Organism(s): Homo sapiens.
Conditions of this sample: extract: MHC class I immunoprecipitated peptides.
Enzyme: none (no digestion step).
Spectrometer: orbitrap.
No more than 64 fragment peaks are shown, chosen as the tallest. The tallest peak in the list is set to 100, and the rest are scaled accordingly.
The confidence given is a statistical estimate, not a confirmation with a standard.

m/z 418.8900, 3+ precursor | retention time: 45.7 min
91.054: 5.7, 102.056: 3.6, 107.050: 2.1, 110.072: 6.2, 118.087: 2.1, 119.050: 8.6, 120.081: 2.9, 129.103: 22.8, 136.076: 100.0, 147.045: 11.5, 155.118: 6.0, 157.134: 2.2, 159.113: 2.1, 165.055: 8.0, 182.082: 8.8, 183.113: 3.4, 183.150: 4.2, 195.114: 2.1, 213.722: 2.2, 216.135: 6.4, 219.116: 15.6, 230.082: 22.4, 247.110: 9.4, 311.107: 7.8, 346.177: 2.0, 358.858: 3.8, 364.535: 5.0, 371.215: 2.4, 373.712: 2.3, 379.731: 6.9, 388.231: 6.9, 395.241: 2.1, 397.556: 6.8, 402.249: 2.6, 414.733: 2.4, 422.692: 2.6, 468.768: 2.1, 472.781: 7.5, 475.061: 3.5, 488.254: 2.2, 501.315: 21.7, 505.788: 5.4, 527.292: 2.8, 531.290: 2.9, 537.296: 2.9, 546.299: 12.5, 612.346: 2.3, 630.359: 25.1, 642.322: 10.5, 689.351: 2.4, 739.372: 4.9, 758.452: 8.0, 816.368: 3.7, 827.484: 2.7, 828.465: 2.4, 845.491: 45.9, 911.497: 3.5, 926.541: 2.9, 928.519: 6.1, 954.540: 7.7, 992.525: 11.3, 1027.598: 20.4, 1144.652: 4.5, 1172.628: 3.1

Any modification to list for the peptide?
Yes, this peptide has oxidation on M2.

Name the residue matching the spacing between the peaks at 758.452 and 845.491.
Spacing 87.039 -> serine (S), residue mass 87.032.

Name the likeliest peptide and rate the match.
  YM[Oxidation]VSKELRNV [0.99]

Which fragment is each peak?
y1 +V 118.09
y3 +RN 388.23
y4 +L 501.32
y5 +E 630.36
y6 +K 758.45
y6^2+ 379.73
y7 +S 845.49
y8^2+ +V 472.78
y9^2+ +M[Oxidation] 546.30
y9^3+ 364.54
b2 +YM[Oxidation] 311.11
y5-18 612.35
y6-17^2+ 371.22
y7-17 828.47
y7-17^2+ 414.73
y8-18 926.54
y9-64 1027.60
y9-18^2+ 537.30
b2-64 247.11
b3-64 346.18
prec-64^3+ 397.56
SK internal 216.14
imm E 102.06
imm Y 136.08